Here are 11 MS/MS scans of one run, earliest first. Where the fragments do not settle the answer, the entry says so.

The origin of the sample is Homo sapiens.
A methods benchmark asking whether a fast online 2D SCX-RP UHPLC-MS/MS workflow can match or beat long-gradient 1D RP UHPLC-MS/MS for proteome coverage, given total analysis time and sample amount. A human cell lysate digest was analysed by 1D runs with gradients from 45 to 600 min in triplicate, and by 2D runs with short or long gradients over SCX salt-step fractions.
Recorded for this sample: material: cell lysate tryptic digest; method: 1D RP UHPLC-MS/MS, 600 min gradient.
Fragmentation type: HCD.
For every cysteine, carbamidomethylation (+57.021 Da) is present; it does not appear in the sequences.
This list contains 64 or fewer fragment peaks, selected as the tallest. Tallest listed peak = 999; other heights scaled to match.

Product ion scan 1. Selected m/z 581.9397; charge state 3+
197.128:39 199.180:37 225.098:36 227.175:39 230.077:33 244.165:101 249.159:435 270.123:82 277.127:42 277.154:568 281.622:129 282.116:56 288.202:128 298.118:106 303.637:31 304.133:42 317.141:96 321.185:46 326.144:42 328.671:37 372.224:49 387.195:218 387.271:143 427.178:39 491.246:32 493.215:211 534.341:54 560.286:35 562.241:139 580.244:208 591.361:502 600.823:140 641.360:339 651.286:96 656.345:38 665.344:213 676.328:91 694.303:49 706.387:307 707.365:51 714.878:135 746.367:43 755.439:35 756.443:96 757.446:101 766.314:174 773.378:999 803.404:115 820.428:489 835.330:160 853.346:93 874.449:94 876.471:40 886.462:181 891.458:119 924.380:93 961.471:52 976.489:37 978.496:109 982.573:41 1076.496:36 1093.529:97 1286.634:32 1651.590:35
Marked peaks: 225.098 b2, 230.077 internal-ND, 281.622 b6-H2O²⁺, 282.116 b3, 288.202 y2, 317.141 b7-H2O²⁺, 326.144 b7²⁺, 387.271 y3, 427.178 b9²⁺, 493.215 b5, 534.341 y4, 562.241 b6-H2O, 580.244 b6, 591.361 y5, 651.286 b7, 706.387 y6, 766.314 b8, 803.404 y7-NH3, 820.428 y7, 835.330 b9-H2O, 853.346 b9, 874.449 y8-NH3, 891.458 y8, 924.380 b10, 961.471 y9-NH3, 978.496 y9, 1076.496 y10-NH3, 1093.529 y10
Putative IDs:
- HSGPNSADSANDGFVRL (0.99)
Chemical formula: C72H110N24O27 | Backbone bonds with an ion: 13 of 16

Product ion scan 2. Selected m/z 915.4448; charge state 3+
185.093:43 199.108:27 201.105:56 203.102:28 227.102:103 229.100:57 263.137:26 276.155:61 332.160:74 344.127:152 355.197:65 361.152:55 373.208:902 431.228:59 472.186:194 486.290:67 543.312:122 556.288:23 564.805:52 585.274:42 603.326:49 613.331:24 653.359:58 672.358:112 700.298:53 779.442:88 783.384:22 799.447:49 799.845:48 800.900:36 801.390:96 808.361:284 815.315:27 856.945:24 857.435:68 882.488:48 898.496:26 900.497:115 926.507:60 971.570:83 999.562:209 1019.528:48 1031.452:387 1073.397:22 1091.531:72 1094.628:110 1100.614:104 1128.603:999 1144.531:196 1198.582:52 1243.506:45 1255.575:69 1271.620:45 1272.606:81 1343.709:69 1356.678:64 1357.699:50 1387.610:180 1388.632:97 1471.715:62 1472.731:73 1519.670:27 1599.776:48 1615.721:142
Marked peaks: 185.093 b2-H2O, 199.108 internal-EP-CO, 201.105 internal-PM-CO, 203.102 b2, 227.102 internal-EP, 229.100 internal-PM, 276.155 y2, 332.160 b3-H2O, 344.127 internal-PMD, 355.197 y3-H2O, 373.208 y3, 472.186 internal-PMDQ, 486.290 y4, 543.312 y5, 556.288 b10-NH3²⁺, 564.805 b10²⁺, 603.326 b5, 613.331 b11²⁺, 672.358 y6, 700.298 internal-PMDQLD, 783.384 y7-H2O, 799.447 b7, 799.845 y14-NH3²⁺, 801.390 y7, 808.361 y14²⁺, 856.945 b15²⁺, 882.488 b8-H2O, 900.497 b8, 971.570 a9, 999.562 b9, 1031.452 y9, 1100.614 a10, 1128.603 b10, 1144.531 y10, 1255.575 y11-NH3, 1272.606 y11, 1356.678 b12, 1387.610 y12, 1471.715 b13, 1472.731 b13 iso1, 1599.776 b14, 1615.721 y14
Putative IDs:
- TTFPRPVTVEPMDQLDDEEGLPEK via the M+1 peak (0.90)
Chemical formula: C119H187N29O43S | Backbone bonds with an ion: 17 of 23

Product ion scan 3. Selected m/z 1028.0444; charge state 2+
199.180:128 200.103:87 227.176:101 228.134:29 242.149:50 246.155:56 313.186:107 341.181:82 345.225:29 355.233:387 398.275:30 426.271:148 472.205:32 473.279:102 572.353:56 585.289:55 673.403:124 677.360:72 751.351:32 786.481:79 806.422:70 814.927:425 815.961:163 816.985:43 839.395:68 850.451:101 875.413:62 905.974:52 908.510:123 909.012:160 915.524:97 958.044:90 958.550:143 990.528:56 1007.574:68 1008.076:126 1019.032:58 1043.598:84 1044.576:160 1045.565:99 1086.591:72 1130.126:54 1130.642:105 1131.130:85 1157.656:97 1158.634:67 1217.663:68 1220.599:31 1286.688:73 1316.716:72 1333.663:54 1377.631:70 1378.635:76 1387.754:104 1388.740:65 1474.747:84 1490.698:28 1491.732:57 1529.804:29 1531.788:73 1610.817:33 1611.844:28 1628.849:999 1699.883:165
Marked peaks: 199.180 a2, 200.103 internal-QA, 227.176 b2, 228.134 internal-VQ, 242.149 internal-LQ, 246.155 y2, 313.186 internal-LQA, 345.225 y3, 355.233 b3, 398.275 a4, 426.271 b4, 472.205 internal-PGSTE, 473.279 y4, 572.353 y5, 585.289 internal-PGSTEL, 673.403 y6, 786.481 y7, 806.422 y15-NH3²⁺, 814.927 y15²⁺, 850.451 y16²⁺, 905.974 y17-NH3²⁺, 915.524 y8, 1019.032 parent-NH3²⁺, 1044.576 y9, 1157.656 y10, 1286.688 y11, 1387.754 y12, 1474.747 y13, 1531.788 y14, 1610.817 y15-H2O, 1611.844 y15-NH3, 1628.849 y15, 1699.883 y16
Putative IDs:
- LLQAPGSTELEELTVQVAR via the M+1 peak (0.90)
Chemical formula: C89H152N24O31 | Backbone bonds with an ion: 16 of 18

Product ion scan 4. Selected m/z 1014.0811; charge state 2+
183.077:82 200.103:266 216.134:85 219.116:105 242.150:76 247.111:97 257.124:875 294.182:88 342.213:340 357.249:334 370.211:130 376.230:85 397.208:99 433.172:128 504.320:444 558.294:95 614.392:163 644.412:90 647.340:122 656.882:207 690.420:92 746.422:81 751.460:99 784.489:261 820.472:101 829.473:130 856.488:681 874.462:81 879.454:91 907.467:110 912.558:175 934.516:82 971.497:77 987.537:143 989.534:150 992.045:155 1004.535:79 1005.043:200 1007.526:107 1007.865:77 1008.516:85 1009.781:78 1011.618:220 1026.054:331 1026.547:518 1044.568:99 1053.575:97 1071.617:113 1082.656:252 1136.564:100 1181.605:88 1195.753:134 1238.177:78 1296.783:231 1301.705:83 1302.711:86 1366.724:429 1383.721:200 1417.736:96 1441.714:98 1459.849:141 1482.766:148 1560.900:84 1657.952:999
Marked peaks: 183.077 b2-NH3, 200.103 b2, 257.124 b3, 342.213 a4, 357.249 y3, 370.211 b4, 614.392 y6, 647.340 internal-PTYTLA, 784.489 y8, 820.472 y16-H2O²⁺, 829.473 y16²⁺, 912.558 y9, 1011.618 y10, 1082.656 y11, 1195.753 y12, 1296.783 y13, 1459.849 y14, 1560.900 y15, 1657.952 y16
Putative IDs:
- AQGLPTYTLAVQGISGLPLK (0.99)
Chemical formula: C93H155N23O27 | Backbone bonds with an ion: 13 of 19

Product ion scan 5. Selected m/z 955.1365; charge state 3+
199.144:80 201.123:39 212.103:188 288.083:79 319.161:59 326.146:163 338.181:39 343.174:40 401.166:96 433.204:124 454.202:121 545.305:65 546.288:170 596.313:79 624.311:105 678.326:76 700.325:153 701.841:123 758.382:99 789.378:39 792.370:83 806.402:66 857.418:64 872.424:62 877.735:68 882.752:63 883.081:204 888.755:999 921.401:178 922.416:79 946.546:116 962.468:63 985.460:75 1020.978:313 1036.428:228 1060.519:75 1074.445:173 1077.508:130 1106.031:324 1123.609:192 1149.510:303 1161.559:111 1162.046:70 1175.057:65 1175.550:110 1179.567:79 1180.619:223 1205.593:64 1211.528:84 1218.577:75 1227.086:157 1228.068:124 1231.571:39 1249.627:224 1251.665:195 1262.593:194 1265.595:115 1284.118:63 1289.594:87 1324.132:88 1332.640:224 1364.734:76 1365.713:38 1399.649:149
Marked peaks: 199.144 b2, 319.161 y3, 326.146 internal-PNN, 433.204 y4, 454.202 internal-PNNQ, 546.288 y5, 624.311 internal-PNNQGI, 700.325 y12²⁺, 888.755 y24³⁺, 921.401 y8, 985.460 y17²⁺, 1020.978 y18²⁺, 1036.428 y9, 1077.508 y19²⁺, 1106.031 y20²⁺, 1149.510 y10, 1161.559 y21-NH3²⁺, 1218.577 y22-NH3²⁺, 1227.086 y22²⁺, 1262.593 y11, 1284.118 y23²⁺, 1324.132 y24-NH3²⁺, 1332.640 y24²⁺, 1399.649 y12
Putative IDs:
- VVPNNQGIAQEEALHLIDEMDLNGDK via the M+1 peak (0.65)
- VVPN[+0.9840]NQGIAQEEALHLIDEMDLNGDK (0.15)
- anything else (0.20)

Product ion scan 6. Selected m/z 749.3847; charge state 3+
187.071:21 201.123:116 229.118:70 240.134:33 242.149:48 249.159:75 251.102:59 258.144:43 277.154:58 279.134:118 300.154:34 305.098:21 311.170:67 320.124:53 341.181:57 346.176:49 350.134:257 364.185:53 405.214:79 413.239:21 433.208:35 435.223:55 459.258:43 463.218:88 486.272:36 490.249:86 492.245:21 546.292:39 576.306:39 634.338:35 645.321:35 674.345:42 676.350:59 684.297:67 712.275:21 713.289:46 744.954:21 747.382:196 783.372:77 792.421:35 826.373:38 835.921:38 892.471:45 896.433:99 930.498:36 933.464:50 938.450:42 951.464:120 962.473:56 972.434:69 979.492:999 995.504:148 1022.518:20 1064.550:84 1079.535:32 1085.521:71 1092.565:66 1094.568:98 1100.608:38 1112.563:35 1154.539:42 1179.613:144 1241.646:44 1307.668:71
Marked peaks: 187.071 b2, 201.123 internal-LS, 242.149 internal-IQ, 249.159 internal-YL-CO, 251.102 internal-SY, 277.154 internal-YL, 346.176 internal-LSY-H2O, 350.134 b3, 364.185 internal-LSY, 405.214 internal-YIQ, 433.208 y7-NH3²⁺, 435.223 a4, 463.218 b4, 490.249 y8²⁺, 492.245 internal-SYIQ, 576.306 b5, 645.321 b6-H2O, 684.297 y5, 783.372 y6, 792.421 y13²⁺, 835.921 y14²⁺, 892.471 y15²⁺, 962.473 y8-NH3, 979.492 y8, 1079.535 y18-NH3²⁺, 1092.565 y9, 1179.613 y10, 1307.668 y11
Putative IDs:
- ADYLLSYIQSIPVVNEEHR (0.99)
Chemical formula: C101H156N26O32 | Backbone bonds with an ion: 11 of 18

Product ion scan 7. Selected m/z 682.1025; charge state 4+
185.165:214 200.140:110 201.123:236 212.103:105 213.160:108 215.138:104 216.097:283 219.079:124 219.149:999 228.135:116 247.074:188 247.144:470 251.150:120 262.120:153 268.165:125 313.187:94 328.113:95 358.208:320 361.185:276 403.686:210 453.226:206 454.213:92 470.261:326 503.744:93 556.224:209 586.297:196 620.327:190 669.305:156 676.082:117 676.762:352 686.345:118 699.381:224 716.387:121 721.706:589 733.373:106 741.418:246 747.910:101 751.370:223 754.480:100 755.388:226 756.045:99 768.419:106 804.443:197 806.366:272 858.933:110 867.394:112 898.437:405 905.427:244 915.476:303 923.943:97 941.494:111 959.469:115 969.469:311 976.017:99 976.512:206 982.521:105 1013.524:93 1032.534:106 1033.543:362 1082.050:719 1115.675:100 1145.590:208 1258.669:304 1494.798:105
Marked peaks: 219.149 a2, 247.144 b2, 328.113 internal-PDD, 361.185 b3, 556.224 internal-PDDLD, 669.305 internal-PDDLDL, 721.706 y19³⁺, 747.910 y13²⁺, 755.388 y20³⁺, 804.443 y14²⁺, 976.017 y17²⁺, 976.512 y17²⁺ iso1, 982.521 y9, 1033.543 y18²⁺, 1082.050 y19²⁺, 1145.590 y10, 1258.669 y11, 1494.798 y13
Putative IDs:
- VFNTTPDDLDLHVIYDVSHNIAKV (0.90)
Chemical formula: C123H189N31O39 | Backbone bonds with an ion: 11 of 23

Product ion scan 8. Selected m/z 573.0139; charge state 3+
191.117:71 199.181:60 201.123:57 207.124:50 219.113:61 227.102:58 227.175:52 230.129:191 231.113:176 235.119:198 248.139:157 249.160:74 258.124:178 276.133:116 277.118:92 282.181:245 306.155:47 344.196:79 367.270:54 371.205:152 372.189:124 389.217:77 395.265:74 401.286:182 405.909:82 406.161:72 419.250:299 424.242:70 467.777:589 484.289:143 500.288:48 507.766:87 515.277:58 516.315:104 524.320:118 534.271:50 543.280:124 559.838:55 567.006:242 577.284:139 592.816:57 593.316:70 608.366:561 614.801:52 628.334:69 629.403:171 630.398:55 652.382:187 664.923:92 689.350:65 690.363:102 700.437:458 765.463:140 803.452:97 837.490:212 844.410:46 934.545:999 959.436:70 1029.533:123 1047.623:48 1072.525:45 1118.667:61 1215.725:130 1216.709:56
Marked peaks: 199.181 internal-IL-CO, 207.124 internal-PH-CO, 227.175 internal-IL, 235.119 internal-PH, 248.139 a2, 258.124 b2-H2O, 276.133 b2, 282.181 internal-LPA, 306.155 internal-PHA, 371.205 b3-H2O, 372.189 b3-NH3, 389.217 b3, 395.265 internal-ILPA, 401.286 y3, 419.250 y7²⁺, 467.777 y8²⁺, 484.289 b4-H2O, 500.288 b9-H2O²⁺, 516.315 y4, 524.320 y9²⁺, 559.838 y10²⁺, 567.006 parent-H2O³⁺, 608.366 y11²⁺, 629.403 y5, 652.382 b6-H2O, 700.437 y6, 765.463 b7-H2O, 837.490 y7, 934.545 y8, 1047.623 y9, 1118.667 y10, 1215.725 y11
Putative IDs:
- QFILPALPHAIDLLR (0.99)
Chemical formula: C82H133N21O19 | Backbone bonds with an ion: 11 of 14

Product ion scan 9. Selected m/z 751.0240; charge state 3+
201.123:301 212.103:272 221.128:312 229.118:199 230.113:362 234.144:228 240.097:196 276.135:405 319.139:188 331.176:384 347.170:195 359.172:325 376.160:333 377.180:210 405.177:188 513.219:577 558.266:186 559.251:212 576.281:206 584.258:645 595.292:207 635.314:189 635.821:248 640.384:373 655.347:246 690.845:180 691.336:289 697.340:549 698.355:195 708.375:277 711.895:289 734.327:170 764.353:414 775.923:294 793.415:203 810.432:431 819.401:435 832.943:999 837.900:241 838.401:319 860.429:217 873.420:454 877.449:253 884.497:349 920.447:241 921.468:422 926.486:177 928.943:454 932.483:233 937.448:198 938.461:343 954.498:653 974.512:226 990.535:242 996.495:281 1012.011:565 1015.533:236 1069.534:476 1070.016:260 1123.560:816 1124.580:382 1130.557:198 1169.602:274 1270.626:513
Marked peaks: 212.103 b3-H2O, 230.113 b3, 319.139 y2, 347.170 internal-FQA, 359.172 b4-H2O, 376.160 y3, 377.180 b4, 405.177 internal-FEQ, 513.219 y4, 558.266 b6-H2O, 559.251 b6-NH3, 576.281 b6, 584.258 y5, 635.821 y11²⁺, 691.336 y12-NH3²⁺, 697.340 y6, 810.432 y7, 837.900 y14²⁺, 838.401 y14²⁺ iso1, 873.420 y15²⁺, 921.468 y8-NH3, 928.943 b17-H2O²⁺, 937.448 y16²⁺, 1123.560 y10, 1270.626 y11
Putative IDs:
- AGTFQAFEQFGQQLLAHGHY via the M+1 peak (0.90)
Chemical formula: C104H144N28O29 | Backbone bonds with an ion: 12 of 19

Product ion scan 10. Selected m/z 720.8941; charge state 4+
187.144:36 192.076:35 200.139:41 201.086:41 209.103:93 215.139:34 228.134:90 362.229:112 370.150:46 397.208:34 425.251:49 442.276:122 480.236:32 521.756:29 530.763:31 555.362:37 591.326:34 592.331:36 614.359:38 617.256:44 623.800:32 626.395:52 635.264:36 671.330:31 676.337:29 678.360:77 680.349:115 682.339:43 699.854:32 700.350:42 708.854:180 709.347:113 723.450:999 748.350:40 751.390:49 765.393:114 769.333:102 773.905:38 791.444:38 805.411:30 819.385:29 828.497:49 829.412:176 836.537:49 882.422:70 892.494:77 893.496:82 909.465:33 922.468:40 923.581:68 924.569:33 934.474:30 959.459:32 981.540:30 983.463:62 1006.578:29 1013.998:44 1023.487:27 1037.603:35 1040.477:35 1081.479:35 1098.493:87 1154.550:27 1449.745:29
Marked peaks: 187.144 internal-LT-CO, 209.103 b2, 215.139 internal-LT, 362.229 y7²⁺, 425.251 y4-NH3, 442.276 y4, 480.236 b9²⁺, 521.756 b10-H2O²⁺, 530.763 b10²⁺, 555.362 y5, 623.800 b11²⁺, 626.395 y6, 671.330 b12-H2O²⁺, 680.349 b12²⁺, 682.339 b18³⁺, 699.854 b13-H2O²⁺, 700.350 b13-NH3²⁺, 708.854 b13²⁺, 723.450 y7, 765.393 b14²⁺, 829.412 b15²⁺, 836.537 y8, 922.468 b16²⁺, 923.581 y9, 959.459 b9, 1013.998 b18-H2O²⁺, 1037.603 y10
Putative IDs:
- AHN[+0.9840]GSLQHLTWLGLQWNSLPALPGIR (0.85)
- AHNGSLQ[+0.9840]HLTWLGLQWNSLPALPGIR (0.15)
Chemical formula: C132H202N38O35 | Backbone bonds with an ion: 15 of 25

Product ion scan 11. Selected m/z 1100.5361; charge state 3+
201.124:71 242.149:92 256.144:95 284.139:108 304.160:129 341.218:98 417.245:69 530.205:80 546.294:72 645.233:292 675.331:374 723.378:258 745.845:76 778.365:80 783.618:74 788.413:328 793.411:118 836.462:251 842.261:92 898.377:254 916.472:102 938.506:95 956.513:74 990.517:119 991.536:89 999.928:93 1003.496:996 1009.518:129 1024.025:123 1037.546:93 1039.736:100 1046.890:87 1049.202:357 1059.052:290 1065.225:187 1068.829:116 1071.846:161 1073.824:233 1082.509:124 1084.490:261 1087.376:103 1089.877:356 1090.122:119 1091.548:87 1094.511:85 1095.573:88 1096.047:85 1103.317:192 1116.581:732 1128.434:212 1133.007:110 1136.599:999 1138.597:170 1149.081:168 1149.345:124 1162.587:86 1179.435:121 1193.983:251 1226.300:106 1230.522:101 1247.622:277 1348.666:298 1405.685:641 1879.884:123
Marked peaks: 201.124 internal-IS, 242.149 internal-QI, 256.144 internal-PW-CO, 284.139 internal-PW, 304.160 y2, 417.245 y3, 530.205 internal-PWMD, 546.294 y4, 645.233 internal-PWMDD, 675.331 y5, 723.378 b7, 788.413 y6, 836.462 b8, 916.472 y7, 991.536 b10-NH3, 1003.496 y8, 1094.511 parent-NH3³⁺, 1116.581 y9, 1136.599 b11, 1247.622 y10, 1348.666 y11, 1405.685 y12, 1879.884 y16
Putative IDs:
- SAINSHLLTAQPWMDDLGTMISQIEEIER via the M+1 peak (0.90)
Chemical formula: C142H228N38O48S2 | Backbone bonds with an ion: 15 of 28